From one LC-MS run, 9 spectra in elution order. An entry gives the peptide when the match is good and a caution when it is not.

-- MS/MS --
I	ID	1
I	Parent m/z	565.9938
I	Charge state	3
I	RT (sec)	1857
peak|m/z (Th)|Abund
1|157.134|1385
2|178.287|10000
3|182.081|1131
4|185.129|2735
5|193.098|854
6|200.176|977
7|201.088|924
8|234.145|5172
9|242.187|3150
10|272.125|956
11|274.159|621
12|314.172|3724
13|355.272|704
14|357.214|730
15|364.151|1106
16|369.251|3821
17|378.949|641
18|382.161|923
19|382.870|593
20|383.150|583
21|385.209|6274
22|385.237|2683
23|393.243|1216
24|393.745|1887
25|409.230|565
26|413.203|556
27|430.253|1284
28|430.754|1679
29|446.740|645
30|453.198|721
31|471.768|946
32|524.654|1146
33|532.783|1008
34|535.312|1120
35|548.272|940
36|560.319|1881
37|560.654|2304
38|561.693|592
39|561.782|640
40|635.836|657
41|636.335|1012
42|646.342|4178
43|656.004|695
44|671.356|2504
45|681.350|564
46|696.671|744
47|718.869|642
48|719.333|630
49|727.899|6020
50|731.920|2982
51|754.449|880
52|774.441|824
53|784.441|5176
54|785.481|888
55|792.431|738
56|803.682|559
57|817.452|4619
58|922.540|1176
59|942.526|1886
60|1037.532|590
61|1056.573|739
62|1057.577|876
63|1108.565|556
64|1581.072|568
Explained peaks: 727.899 y14^2; 784.441 y15^2; 234.145 y2; 646.342 y6; 369.251 int. LIAA; 242.187 b2; 731.920 b14^2; 671.356 y13^2; 560.654 p-NH3^3+i; 942.526 y9; 560.319 p-NH3^3; 922.540 b9; 636.335 y12^2+i; 471.768 y9^2; 754.449 b7; 1057.577 y10+i; 774.441 y7; 1056.573 y10; 355.272 b3; 635.836 y12^2; 413.203 int. PLSD
Peptide: KLIAAE[+14.0157]NPAKPLSDSK [fairly confident, 85%]
Source protein: RNA polymerase sigma-54 factor (rpoN, P24255) | Species: Escherichia coli | Stretches of unproven order: A5-E6, P8-A9, P11-D14, S15-K16

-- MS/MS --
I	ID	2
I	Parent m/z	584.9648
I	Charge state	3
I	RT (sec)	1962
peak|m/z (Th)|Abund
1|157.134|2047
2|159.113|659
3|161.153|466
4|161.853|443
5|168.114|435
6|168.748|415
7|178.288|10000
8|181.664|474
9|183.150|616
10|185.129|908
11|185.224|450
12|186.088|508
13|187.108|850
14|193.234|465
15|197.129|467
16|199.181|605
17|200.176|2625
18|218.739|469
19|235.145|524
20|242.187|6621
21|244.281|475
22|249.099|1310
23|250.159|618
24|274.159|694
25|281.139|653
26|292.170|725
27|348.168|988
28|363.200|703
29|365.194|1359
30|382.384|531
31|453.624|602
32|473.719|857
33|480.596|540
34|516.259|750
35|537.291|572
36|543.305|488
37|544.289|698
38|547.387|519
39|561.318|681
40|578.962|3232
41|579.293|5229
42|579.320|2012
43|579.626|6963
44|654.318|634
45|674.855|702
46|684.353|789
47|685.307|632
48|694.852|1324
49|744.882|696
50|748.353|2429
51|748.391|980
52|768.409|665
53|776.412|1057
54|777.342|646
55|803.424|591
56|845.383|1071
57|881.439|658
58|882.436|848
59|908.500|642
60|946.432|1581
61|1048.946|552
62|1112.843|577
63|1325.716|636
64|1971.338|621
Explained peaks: no ion series assigned
Peptide: unknown

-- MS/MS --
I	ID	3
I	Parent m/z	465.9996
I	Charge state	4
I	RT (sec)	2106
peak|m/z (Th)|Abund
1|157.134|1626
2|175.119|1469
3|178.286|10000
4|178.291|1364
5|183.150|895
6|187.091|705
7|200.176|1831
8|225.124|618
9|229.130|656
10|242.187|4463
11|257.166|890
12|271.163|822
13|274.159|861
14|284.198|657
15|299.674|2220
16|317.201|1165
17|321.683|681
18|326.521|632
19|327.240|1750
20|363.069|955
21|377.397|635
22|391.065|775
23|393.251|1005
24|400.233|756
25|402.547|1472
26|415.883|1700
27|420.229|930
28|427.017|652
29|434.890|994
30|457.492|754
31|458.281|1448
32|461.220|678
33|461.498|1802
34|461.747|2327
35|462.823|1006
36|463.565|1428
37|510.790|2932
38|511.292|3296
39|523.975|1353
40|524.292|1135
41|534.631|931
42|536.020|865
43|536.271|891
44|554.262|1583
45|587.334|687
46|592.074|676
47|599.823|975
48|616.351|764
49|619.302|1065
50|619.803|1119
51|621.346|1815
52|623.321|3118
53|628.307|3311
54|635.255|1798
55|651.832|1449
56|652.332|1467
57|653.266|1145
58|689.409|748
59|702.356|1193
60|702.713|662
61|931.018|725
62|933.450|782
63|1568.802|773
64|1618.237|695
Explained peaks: 623.321 y11^2; 461.747 p-NH3^4; 299.674 b6-H2O^2; 200.176 a2; 621.346 y5; 461.498 p-H2O^4; 327.240 b3; 415.883 y11^3; 652.332 y12^2+i; 651.832 y12^2; 458.281 b4; 702.356 y13^2; 524.292 y4; 393.251 y3; 434.890 y12^3; 271.163 b5-H2O^2; 933.450 y8; 616.351 b6
Peptide: KVVMTGPSKDNT[-18.0106]PMFVK [tentative, 40%]; or KVVMTGPSKD[-18.0106]NTPMFVK [doubtful, 35%]; or KVVMTGPS[-18.0106]KDNTPMFVK [doubtful, 10%]
These differ only in where the modification sits.
Source protein: Glyceraldehyde-3-phosphate dehydrogenase A (gapA, P0A9B4) | Species: Escherichia coli

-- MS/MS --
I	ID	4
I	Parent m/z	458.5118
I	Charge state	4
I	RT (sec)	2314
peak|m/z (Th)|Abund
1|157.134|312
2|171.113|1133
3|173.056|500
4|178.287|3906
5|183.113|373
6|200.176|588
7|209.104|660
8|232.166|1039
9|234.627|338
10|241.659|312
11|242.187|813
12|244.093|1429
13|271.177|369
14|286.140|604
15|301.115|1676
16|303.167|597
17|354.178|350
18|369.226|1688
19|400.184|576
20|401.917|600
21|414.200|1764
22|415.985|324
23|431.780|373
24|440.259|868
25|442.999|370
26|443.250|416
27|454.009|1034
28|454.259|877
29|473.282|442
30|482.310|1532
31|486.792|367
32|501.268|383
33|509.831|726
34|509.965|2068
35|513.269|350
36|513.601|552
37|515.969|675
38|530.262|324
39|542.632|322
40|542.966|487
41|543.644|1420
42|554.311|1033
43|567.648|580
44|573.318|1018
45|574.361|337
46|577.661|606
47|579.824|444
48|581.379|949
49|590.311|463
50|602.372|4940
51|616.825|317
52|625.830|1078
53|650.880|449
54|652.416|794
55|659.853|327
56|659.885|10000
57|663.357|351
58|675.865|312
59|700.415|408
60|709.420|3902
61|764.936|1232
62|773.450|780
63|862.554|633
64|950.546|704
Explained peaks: no ion series assigned
Peptide: no peptide assigned

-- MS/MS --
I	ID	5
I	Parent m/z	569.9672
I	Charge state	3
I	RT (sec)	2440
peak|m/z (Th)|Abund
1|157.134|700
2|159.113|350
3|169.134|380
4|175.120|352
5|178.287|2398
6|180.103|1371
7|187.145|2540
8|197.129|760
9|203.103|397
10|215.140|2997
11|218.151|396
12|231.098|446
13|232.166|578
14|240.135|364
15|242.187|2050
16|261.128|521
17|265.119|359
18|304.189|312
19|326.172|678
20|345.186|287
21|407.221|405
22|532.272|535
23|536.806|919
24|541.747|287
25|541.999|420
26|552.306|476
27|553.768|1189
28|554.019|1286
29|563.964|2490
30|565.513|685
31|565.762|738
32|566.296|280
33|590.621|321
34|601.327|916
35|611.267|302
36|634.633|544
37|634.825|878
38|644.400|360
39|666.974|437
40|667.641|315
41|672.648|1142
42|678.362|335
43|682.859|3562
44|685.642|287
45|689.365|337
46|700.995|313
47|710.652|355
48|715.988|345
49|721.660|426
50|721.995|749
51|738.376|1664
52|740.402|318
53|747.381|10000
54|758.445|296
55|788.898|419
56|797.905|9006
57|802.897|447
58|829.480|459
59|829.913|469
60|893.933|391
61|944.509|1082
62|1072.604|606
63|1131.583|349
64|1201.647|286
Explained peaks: no ion series assigned
Peptide: no confident match

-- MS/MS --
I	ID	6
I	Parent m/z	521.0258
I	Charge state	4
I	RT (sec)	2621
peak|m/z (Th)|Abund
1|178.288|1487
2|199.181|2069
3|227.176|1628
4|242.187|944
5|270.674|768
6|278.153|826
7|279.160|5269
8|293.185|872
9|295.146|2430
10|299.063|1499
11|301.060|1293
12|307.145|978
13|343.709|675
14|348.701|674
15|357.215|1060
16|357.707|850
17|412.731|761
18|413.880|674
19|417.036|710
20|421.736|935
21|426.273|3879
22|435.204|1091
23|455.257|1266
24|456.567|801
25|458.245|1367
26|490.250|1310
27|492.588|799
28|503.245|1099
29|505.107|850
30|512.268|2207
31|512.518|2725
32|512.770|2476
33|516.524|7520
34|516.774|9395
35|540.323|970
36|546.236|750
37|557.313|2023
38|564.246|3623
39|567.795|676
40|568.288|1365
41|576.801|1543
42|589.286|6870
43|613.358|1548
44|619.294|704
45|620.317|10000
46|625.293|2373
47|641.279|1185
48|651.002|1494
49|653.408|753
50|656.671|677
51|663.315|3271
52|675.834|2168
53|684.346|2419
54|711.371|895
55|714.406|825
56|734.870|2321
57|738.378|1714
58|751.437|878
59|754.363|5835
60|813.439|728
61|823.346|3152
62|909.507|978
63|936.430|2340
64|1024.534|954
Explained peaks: 620.317 y11^2; 516.774 p-NH3^4; 516.524 p-H2O^4; 512.770 y9^2; 684.346 y12^2; 734.870 y13^2; 675.834 y12-NH3^2; 613.358 b5; 576.801 y10^2; 568.288 y10-NH3^2; 490.250 y13^3; 455.257 y8^2; 357.215 b3; 909.507 y8; 1024.534 y9; 242.187 b2; 421.736 b7^2; 751.437 y6; 357.707 b6^2; 714.406 b6; 456.567 y12^3; 412.731 b7-H2O^2; 656.671 y17^3; 567.795 y10-H2O^2; 348.701 b6-H2O^2; 413.880 y11^3
Peptide: LKDLE[+14.0157]TQSQDGTFDKLTK [fairly confident, 85%]
Source protein: Small ribosomal subunit protein uS2 (rpsB, P0A7V2) | Species: Escherichia coli | Stretches of unproven order: L4-E5, G11-T12, F13-K18

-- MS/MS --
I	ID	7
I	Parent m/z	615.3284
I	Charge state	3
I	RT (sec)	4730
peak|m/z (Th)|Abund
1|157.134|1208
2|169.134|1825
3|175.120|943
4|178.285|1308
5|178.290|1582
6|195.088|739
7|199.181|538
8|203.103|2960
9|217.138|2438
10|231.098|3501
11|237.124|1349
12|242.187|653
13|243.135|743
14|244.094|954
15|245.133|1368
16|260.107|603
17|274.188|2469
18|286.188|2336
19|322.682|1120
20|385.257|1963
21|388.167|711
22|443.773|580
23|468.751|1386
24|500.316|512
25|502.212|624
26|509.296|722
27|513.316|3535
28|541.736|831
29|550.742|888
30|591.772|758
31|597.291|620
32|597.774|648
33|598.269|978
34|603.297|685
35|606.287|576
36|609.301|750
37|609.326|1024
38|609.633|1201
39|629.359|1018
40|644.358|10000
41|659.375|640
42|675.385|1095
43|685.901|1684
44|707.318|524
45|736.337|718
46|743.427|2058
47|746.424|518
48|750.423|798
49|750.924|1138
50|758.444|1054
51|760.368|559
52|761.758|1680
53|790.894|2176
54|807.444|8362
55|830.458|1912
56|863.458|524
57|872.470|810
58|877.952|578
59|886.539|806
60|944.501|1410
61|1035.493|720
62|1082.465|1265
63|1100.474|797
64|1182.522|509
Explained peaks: 807.444 y13^2; 231.098 b2; 203.103 a2; 685.901 y11^2; 750.924 y12^2+i; 758.444 y6; 609.326 p-H2O^3; 629.359 y10^2; 175.120 y1; 886.539 y7; 750.423 y12^2; 659.375 y5; 443.773 y7^2; 863.458 y14-NH3^2; 500.316 y8^2
Peptide: TENELEEIKVE[+14.0157]LIDR [tentative, 60%]; or TENELEEIKVELID[+14.0157]R [doubtful, 25%]
These differ only in where the modification sits.
Source protein: Transcription-repair-coupling factor (mfd, P30958) | Species: Escherichia coli

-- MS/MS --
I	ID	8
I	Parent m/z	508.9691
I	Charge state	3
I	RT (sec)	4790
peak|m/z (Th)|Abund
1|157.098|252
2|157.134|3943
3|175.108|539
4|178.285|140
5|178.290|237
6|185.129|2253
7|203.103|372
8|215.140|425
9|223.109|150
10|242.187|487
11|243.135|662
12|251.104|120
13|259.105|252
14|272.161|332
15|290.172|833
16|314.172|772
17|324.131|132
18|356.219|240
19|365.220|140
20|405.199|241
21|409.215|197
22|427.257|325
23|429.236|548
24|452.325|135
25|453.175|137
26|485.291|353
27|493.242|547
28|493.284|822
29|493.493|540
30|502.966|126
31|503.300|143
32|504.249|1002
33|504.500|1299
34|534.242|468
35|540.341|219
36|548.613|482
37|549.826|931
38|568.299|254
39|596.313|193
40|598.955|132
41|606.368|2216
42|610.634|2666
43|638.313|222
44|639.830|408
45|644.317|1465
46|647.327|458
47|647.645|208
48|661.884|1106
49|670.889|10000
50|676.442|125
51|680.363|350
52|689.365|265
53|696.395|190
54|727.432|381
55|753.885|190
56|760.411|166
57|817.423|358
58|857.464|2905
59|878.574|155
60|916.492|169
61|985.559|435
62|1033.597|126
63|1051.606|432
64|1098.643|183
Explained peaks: 670.889 y11^2; 157.134 a2; 857.464 y7; 185.129 b2; 606.368 y10^2; 661.884 y11-H2O^2; 549.826 y9^2; 290.172 y2; 493.284 y8^2; 314.172 b3; 243.135 int. LE; 429.236 y7^2; 242.187 int. LK; 534.242 y4; 647.327 y5; 985.559 y8; 215.140 int. LE-CO; 727.432 y12^2; 203.103 y3^2; 485.291 y12^3; 272.161 y2-H2O; 427.257 b4; 568.299 int. PLLED; 405.199 y3; 356.219 int. LEL; 540.341 b5; 1098.643 y9; 760.411 y6; 878.574 b8; 503.300 p-H2O^3+i; 452.325 int. LLKP; 502.966 p-H2O^3
Peptide: ALELLKPLLEDE[+14.0157]K [fairly confident, 90%]
Source protein: DNA polymerase I (polA, P00582) | Species: Escherichia coli | Stretches of unproven order: E12-K13

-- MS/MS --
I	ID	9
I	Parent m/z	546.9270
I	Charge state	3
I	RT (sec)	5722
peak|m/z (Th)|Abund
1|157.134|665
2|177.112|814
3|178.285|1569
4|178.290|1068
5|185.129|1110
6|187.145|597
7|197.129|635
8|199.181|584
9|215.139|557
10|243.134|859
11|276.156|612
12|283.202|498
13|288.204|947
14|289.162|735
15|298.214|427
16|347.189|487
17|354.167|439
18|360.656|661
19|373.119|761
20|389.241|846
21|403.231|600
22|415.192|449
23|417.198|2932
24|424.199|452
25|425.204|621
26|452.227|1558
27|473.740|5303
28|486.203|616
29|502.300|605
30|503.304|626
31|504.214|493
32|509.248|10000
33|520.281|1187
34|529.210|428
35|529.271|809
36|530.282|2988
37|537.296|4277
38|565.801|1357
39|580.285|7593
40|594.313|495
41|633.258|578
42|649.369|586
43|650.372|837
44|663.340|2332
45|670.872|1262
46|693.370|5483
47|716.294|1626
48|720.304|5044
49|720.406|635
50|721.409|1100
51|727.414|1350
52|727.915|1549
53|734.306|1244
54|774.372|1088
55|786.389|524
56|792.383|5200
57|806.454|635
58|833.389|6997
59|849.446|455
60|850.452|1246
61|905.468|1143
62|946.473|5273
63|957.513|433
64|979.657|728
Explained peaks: 792.383 y6; 663.340 y5; 716.294 b6-H2O; 734.306 b6; 520.281 y4; 905.468 y7; 774.372 y6-H2O; 389.241 y3; 373.119 b3-H2O; 486.203 b4-H2O; 276.156 y2; 633.258 b5; 504.214 b4
Peptide: EC[+57.0215]TLETLEE[+14.0157]MLEK [fairly confident, 90%]
Source protein: DNA-binding protein H-NS (hns, P0ACG0) | Species: Escherichia coli | Stretches of unproven order: E1-L4, E12-K13

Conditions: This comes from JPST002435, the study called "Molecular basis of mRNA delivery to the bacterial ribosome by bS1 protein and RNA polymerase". The sample derives from Escherichia coli. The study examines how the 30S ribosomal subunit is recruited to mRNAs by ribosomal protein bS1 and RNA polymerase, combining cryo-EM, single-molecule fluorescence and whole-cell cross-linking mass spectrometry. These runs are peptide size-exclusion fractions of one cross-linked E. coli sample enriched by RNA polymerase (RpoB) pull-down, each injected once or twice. Recorded for this sample: fraction: peptide SEC fraction 9. The protein sample was treated with trypsin for digestion. Acquisition: HCD on Orbitrap Fusion Lumos.